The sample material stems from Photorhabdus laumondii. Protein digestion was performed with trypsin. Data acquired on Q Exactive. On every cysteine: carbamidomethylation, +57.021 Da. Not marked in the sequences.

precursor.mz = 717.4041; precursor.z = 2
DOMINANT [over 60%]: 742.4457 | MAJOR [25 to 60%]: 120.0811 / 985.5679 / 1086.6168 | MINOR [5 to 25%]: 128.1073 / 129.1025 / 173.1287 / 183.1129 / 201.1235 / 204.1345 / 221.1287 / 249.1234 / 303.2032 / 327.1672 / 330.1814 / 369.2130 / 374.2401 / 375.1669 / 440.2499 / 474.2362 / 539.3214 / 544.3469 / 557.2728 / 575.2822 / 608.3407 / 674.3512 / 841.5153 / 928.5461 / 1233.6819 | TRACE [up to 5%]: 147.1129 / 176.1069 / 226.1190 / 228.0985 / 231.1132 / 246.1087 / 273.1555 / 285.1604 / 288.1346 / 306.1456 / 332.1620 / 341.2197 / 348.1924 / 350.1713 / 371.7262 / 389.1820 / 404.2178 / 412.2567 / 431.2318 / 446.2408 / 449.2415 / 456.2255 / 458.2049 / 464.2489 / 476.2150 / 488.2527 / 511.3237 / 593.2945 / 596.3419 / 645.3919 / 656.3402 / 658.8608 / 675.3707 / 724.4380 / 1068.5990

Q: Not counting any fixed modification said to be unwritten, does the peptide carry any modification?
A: No modifications to list.

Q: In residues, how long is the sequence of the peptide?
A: It contains 15 residues.

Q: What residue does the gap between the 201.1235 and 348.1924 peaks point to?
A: Delta = 147.0689; match: phenylalanine (F) (residue mass 147.0684).

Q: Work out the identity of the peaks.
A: 120.08 (imm(F)) | 129.10 (y1-H2O) | 147.11 (y1) | 173.13 (a2) | 183.11 (b2-H2O) | 201.12 (b2) | 204.13 (y2) | 221.13 (internal TF-CO) | 228.10 (internal TGS-H2O) | 231.11 (internal TF-H2O) | 246.11 (internal TGS) | 249.12 (internal TF) | 288.13 (internal FTG-H2O) | 303.20 (y3) | 306.15 (internal FTG) | 330.18 (b3-H2O) | 332.16 (internal TFT-H2O) | 341.22 (internal GIAV) | 348.19 (b3) | 350.17 (internal TFT) | 369.21 (internal PTGI) | 371.73 (y8 2+) | 374.24 (y4) | 412.26 (y9-H2O 2+) | 431.23 (b4-H2O) | 440.25 (internal PTGIA) | 449.24 (b4) | 488.25 (b5-H2O) | 539.32 (internal PTGIAV) | 544.35 (y6) | 575.28 (b6-H2O) | 593.29 (b6) | 608.34 (y13-H2O 2+) | 645.39 (y7) | 658.86 (y14-H2O 2+) | 674.35 (b7-H2O) | 724.44 (y8-H2O) | 742.45 (y8) | 841.52 (y9) | 928.55 (y10) | 985.57 (y11) | 1068.60 (y12-H2O) | 1086.62 (y12) | 1233.68 (y13)

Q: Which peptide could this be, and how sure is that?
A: VTFTGSVPTGIAVGK, almost certain